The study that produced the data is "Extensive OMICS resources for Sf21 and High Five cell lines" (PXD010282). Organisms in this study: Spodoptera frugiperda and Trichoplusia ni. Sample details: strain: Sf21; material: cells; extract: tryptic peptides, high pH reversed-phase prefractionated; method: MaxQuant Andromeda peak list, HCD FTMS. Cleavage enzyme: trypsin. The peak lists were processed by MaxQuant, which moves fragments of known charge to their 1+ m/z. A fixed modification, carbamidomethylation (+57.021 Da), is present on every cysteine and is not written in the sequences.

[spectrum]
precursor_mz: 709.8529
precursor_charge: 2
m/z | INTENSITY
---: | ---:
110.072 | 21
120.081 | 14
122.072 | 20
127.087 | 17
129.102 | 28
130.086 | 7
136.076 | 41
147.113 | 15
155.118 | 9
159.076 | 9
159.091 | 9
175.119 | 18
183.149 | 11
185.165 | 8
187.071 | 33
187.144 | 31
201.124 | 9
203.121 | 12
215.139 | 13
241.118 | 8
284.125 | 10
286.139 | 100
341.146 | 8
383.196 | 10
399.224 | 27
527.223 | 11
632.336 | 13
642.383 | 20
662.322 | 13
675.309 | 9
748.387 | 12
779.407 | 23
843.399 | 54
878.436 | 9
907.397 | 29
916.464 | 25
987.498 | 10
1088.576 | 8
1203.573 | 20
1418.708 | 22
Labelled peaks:
y1 147.11
y8 907.40
b2 187.07
b3 286.14
b4 399.22
y1-H2O 129.10
y1-NH3 130.09
y6-CH4SO 675.31
y8-CH4SO 843.40
a2 159.08
PAGWD internal 527.22
immonium W 159.09
Leading candidate: DAVLIPAGWDSM[Oxidation]K, probability 0.90
PTMs: oxidation on M12; Formula: C63H99N15O20S; Monoisotopic mass: 1417.6912 Da; Error: +0.1 ppm; Explained intensity: 43%; Bonds covered: 5 of 12; Stretches of unproven order: D1-A2, P6-M12